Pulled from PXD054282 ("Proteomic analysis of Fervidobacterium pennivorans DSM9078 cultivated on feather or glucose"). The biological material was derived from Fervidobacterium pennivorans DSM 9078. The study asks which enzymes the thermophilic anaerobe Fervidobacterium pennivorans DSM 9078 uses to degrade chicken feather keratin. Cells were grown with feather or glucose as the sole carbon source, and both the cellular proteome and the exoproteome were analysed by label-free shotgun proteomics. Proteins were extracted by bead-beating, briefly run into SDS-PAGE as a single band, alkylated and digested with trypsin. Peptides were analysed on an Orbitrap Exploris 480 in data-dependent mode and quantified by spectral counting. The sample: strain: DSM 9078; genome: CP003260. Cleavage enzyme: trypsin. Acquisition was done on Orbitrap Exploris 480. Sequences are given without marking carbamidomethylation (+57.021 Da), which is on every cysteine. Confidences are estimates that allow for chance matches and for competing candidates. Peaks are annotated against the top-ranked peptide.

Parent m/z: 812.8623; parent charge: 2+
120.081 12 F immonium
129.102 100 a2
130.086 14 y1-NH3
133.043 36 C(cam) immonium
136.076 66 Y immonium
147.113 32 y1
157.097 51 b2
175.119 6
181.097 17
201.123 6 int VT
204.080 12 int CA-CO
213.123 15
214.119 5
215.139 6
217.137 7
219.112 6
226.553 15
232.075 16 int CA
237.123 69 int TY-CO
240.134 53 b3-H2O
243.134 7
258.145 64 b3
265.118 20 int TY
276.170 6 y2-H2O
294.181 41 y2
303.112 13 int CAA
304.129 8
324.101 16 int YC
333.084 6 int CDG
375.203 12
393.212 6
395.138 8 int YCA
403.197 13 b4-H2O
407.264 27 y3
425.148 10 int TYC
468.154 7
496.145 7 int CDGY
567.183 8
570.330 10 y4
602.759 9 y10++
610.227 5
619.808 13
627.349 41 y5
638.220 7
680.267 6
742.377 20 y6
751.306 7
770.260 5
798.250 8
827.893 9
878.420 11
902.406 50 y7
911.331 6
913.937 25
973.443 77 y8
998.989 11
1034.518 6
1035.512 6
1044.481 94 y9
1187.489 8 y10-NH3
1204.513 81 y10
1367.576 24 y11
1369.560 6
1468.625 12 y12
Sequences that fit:
  GVTYCAACDGYLFK	confident
Share of listed intensity explained: 81%
Protein: Thioredoxin reductase (Ferpe_1185, H9UCN5)
Residues: 144-157
Organism: Fervidobacterium pennivorans
Precursor neutral mass: 1623.710 Da
Stretches of unproven order: G1-V2